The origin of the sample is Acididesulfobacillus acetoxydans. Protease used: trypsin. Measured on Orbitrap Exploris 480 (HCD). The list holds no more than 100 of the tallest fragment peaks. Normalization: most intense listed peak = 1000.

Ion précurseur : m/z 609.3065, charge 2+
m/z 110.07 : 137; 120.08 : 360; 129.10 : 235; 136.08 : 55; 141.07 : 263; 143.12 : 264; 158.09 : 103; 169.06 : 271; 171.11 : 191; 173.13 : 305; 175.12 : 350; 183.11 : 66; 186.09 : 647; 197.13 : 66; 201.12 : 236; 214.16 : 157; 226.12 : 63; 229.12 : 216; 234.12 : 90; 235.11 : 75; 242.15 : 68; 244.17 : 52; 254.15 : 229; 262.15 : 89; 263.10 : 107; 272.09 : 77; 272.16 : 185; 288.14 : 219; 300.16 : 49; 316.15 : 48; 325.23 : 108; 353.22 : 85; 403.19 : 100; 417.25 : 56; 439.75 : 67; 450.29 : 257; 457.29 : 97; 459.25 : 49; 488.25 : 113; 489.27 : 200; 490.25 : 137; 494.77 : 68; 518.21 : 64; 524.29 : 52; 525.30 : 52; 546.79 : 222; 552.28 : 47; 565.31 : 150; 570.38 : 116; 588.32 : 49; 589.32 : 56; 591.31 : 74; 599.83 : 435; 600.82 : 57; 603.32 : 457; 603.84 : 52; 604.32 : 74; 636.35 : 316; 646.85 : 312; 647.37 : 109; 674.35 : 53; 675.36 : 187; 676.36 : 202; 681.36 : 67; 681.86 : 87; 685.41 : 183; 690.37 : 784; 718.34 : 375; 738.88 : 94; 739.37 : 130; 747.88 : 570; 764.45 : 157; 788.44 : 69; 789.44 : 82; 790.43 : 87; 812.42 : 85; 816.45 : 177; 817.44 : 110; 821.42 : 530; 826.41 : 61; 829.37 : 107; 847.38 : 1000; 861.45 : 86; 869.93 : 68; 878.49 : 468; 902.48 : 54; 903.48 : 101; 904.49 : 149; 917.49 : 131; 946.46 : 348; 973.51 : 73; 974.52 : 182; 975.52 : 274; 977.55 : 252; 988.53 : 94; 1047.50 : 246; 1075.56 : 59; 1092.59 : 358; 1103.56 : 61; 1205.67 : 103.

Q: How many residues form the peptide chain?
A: 11 residues in total.

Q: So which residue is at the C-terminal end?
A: That is arginine (R).

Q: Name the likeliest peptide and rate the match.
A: GLTVEDGELER - confident, 99%

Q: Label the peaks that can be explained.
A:
143.12 a2
158.09 y1-NH3
171.11 b2
175.12 y1
244.17 a3
254.15 b3-H2O
272.16 b3
300.16 GEL internal
353.22 b4-H2O
417.25 y3
718.34 y6
829.37 y7-H2O
847.38 y7
946.46 y8
1047.50 y9

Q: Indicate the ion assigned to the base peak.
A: You are looking at y7 at m/z 847.38, which corresponds to the last 7 residues (EDGELER), charge 1+.

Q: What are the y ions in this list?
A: y1, y3, y6, y7, y8 and y9.